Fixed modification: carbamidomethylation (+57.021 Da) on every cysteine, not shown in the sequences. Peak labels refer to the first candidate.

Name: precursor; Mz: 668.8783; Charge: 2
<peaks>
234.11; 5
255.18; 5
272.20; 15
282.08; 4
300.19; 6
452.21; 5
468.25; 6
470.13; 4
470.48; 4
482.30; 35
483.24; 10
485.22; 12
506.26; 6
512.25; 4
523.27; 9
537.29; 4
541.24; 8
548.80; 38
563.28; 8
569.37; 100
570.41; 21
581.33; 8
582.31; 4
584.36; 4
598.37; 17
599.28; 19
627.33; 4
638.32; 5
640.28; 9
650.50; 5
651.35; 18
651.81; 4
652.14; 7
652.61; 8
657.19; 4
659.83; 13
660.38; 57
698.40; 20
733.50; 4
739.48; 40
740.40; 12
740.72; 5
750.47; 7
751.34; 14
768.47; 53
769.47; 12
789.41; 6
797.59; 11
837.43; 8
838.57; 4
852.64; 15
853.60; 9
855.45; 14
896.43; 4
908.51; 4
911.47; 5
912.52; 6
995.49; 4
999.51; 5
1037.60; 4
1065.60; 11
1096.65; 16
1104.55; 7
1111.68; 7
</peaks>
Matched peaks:
- 482.30: y4
- 569.37: y5
- 739.48: y7
- 852.64: y8
- 300.19: b3
- 485.22: b5
- 598.37: b6
- 768.47: b8
- 855.45: b9
- 1065.60: b11
- 255.18: y2-NH3
- 650.50: y6-H2O
- 282.08: b3-H2O
- 468.25: b5-NH3
- 581.33: b6-NH3
- 651.35: b7-H2O
- 750.47: b8-H2O
- 751.34: b8-NH3
- 837.43: b9-H2O
- 272.20: y2 or a3
- 659.83: p-H2O^2
- 483.24: y4 13C
- 570.41: y5 13C
- 582.31: b6-NH3 13C
- 740.40: y7 13C
- 769.47: b8 13C
- 853.60: y8 13C
Ranking:
  LADGQLAVSPLPR, probability 99%
PTMs: none
Calculated mass: 1335.7510 Da
Cleavages seen: 6 of 12
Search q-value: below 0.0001
Protein match: Nucleoporin Nup133/Nup155-like C-terminal domain-containing protein (AB1Y20_013776, A0AB34IGI5)
Organism: Prymnesium parvum
Order not shown by the fragments: L1-D3, G4-Q5, A7-V8, P10-L11, P12-R13

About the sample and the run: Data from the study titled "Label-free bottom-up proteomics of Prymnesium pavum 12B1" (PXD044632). Sample species: Prymnesium parvum. Conditions of this sample: strain: 12B1; material: lyophilized cell pellet; extract: tryptic peptides (urea/SDS lysate). The proteins underwent trypsin digestion. Peptides were fragmented with CID and the spectra were recorded on Orbitrap Fusion. Expect fragment mass errors of up to 0.5 m/z.